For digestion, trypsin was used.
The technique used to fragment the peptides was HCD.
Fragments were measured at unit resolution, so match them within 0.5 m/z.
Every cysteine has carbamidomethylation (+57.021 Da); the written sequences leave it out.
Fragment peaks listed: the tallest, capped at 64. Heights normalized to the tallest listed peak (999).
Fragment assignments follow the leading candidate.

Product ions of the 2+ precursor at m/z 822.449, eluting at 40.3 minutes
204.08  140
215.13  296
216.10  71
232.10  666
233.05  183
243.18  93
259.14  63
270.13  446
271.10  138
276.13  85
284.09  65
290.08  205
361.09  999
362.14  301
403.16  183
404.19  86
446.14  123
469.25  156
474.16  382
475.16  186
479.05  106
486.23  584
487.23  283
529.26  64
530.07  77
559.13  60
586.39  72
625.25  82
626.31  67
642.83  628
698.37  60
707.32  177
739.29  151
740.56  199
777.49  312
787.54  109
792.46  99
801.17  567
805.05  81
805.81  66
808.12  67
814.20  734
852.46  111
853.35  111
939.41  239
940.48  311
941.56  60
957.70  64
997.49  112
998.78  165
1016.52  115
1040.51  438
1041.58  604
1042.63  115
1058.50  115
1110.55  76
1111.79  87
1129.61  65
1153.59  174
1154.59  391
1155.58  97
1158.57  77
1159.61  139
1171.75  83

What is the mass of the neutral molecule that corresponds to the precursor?
Multiplying (m/z − 1.00728) by 2 gives a neutral mass of 1642.883 Da.

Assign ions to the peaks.
276.13 [y2 +TR] | 486.23 [y4 +PL] | 479.05 [y8(2+)] | 529.26 [y9(2+) +T] | 642.83 [y11(2+) +LL] | 232.10 [b2 +AC] | 361.09 [b3 +E] | 474.16 [b4 +L] | 1158.57 [b10] | 259.14 [y2-17] | 469.25 [y4-17] | 852.46 [y7-17] | 1040.51 [y9-17] | 204.08 [a2] | 446.14 [a4] | 559.13 [a5] | 362.14 [b3 isotope]

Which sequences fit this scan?
#1 ACELLTSLNRPLTR - 99%

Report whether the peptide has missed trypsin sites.
None present.

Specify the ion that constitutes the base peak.
Ion: b3. m/z: 361.09. Corresponds to the first 3 residues (ACE), charge 1+.